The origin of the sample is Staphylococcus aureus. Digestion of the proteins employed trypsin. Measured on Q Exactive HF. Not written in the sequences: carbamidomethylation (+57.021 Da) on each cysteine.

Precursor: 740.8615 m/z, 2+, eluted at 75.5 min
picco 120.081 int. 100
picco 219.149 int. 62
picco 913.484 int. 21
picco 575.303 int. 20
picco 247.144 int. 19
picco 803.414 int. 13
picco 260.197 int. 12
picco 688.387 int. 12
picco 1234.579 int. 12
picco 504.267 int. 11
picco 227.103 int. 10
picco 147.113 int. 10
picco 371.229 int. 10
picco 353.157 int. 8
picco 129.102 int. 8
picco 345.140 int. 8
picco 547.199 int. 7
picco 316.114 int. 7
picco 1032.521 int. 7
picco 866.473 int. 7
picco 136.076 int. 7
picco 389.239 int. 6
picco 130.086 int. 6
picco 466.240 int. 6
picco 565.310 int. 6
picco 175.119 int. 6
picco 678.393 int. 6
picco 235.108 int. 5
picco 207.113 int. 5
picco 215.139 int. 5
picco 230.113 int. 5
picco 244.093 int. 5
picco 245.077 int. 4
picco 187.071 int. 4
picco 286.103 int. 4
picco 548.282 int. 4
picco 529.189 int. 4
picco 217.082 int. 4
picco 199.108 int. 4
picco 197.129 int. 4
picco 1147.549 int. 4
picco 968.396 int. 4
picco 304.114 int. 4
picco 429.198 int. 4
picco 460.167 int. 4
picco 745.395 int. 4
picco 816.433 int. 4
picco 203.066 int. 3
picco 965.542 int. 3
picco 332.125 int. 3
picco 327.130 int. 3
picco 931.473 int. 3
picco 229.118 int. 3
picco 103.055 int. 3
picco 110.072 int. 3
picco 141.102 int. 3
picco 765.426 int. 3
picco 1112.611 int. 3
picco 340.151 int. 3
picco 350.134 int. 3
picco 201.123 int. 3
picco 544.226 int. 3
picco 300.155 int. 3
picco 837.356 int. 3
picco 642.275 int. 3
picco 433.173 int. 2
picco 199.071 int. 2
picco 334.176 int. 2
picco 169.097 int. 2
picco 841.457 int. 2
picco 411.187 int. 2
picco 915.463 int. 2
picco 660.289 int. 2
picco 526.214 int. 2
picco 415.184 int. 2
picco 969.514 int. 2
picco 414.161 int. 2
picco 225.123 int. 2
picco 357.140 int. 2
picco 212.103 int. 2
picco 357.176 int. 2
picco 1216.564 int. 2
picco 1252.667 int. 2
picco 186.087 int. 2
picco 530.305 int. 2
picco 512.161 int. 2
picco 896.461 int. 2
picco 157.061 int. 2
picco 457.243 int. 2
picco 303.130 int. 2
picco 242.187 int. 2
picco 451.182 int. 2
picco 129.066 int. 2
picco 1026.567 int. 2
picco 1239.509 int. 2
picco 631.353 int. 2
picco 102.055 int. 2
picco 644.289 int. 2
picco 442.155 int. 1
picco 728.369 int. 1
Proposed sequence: VFSDTQDIADELK (0.99)
Calculated mass: 1479.7093 Da; Precursor error: -0.6 ppm; Source protein: Cell division protein SepF (sepF, Q9ZHA2); Location: 107-119; Stretches of unproven order: V1-F2
Annotated peaks: 102.06 -> imm. E, 120.08 -> imm. F, 129.10 -> y1-H2O+, 130.09 -> y1-NH3+, 147.11 -> y1+, 187.07 -> int. AD, 199.07 -> int. DT-H2O, 201.12 -> int. DI-CO, 203.07 -> int. SD, 207.11 -> int. FS-CO, 212.10 -> int. TQ-H2O, 217.08 -> int. DT, 219.15 -> a2+, 229.12 -> int. DI, 230.11 -> int. TQ, 235.11 -> int. FS, 242.19 -> y2-H2O+, 244.09 -> int. QD, 245.08 -> int. DE, 247.14 -> b2+, 260.20 -> y2+, 286.10 -> int. SDT-H2O, 300.16 -> int. DIA, 304.11 -> int. SDT, 316.11 -> int. ADE, 327.13 -> int. DTQ-H2O, 332.13 -> int. FSD-H2O, 334.18 -> b3+, 345.14 -> int. DTQ, 350.13 -> int. FSD, 357.18 -> int. QDI, 371.23 -> y3-H2O+, 389.24 -> y3+, 415.18 -> int. DIAD, 429.20 -> int. IADE, 451.18 -> int. FSDT, 460.17 -> int. DTQD, 466.24 -> y8++, 504.27 -> y4+, 575.30 -> y5+, 688.39 -> y6+, 803.41 -> y7+, 931.47 -> y8+, 1032.52 -> y9+, 1147.55 -> y10+, 1216.56 -> y11-H2O+, 1234.58 -> y11+
Further peaks fit a co-eluting peptide: TNHIVLYQPEIPANTGNIAR, charge 3, m/z 741.06; its peaks: 175.12 -> y1+, 353.16 -> b3+, 530.31 -> y5+, 565.31 -> b5+, 631.35 -> y6+, 678.39 -> b6+, 745.40 -> y7+, 816.43 -> y8+, 841.46 -> b7+, 913.48 -> y9+, 969.51 -> b8+, 1026.57 -> y10+, 1252.67 -> y12+